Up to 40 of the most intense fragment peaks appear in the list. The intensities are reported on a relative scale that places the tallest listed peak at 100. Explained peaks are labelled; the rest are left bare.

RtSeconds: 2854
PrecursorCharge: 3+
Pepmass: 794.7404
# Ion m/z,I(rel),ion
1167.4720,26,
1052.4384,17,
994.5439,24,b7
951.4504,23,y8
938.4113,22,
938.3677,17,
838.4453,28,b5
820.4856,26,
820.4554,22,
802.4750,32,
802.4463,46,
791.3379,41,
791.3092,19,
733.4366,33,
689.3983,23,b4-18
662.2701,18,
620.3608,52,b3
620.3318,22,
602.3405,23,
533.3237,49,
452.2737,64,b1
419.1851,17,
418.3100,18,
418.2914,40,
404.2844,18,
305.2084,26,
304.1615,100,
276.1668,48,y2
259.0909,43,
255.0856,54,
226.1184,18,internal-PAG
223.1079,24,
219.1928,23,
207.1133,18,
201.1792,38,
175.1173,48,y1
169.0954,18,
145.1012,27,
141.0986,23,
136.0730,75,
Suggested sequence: [iTRAQ8plex]-FPASMVGLPAGVEAFNVDTR (0.90)
PTMs: an iTRAQ 8-plex tag on the N-terminus
Molecular formula: C100[13C]7H168N27[15N]O31S
Monoisotopic mass: 2381.2356 Da
Precursor mass error: -15.2 ppm
Explained intensity: 25%
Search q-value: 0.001
Protein match: Glycosyltransferase (Ahy_Scaffold1g106939, A0A444WTH6)
Residues the ladder does not order: P2-A3, S4-M5, V6-G7, L8-V12, E13-D18

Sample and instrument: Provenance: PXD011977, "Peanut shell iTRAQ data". The sample originates from Arachis hypogaea. Conditions of this sample: run type: fraction series; material: shell; extract: high-pH reversed-phase peptide fraction; itraq channels: mixed treatment conditions. Digestion enzyme: trypsin. Instrument for these spectra: TripleTOF 5600.